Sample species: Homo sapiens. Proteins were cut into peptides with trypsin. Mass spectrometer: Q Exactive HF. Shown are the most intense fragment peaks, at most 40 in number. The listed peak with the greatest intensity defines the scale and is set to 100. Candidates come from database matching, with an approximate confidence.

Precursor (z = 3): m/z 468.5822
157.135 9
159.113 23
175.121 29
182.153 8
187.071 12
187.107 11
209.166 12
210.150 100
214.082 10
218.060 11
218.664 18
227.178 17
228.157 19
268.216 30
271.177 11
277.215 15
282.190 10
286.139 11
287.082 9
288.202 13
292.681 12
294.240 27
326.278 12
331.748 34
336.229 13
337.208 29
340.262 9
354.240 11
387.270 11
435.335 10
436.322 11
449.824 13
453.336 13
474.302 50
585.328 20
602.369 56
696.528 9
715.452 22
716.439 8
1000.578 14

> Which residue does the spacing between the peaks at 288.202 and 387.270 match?
With a residue mass of 99.068, valine (V) matches the gap of 99.068.

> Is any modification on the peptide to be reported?
Yes - carbamidomethylation on C2.

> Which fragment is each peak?
* 175.121 = y1
* 288.202 = y2
* 387.270 = y3
* 474.302 = y4
* 602.369 = y5
* 715.452 = y6
* 1000.578 = y9
* 218.060 = b2
* 271.177 = y2-NH3
* 585.328 = y5-NH3
* 292.681 = y5-H2O²⁺
* 287.082 = b3-H2O
* 286.139 = VGE internal

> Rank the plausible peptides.
GC(cam)SVGEVLQSVLR (almost certain, 99%)

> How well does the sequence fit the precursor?
Theory gives m/z 468.5819; the error is then +0.7 ppm.